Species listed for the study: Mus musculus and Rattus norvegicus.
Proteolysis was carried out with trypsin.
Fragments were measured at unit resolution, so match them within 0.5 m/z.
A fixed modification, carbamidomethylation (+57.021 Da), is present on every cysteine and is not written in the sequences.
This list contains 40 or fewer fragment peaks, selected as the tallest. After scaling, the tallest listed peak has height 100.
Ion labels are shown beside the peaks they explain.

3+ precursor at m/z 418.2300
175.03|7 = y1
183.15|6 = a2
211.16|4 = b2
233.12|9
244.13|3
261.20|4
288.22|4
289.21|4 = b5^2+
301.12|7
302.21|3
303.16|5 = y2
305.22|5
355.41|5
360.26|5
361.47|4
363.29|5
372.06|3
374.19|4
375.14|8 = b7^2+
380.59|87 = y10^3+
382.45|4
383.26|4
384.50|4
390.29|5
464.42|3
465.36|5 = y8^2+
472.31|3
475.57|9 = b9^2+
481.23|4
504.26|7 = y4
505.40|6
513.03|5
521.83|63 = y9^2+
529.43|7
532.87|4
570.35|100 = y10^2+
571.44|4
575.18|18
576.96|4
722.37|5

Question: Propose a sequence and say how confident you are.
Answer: LPLRPGDSNQR
How sure: 99%

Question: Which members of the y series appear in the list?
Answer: y1, y2, y4, y8, y9 and y10.

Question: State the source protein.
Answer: 5E5 antigen (Q63003, Rattus norvegicus), residues 662 to 672; it is shared, with other genes numbering 3.

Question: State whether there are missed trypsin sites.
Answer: No missed sites.

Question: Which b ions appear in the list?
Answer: b2, b5, b7 and b9.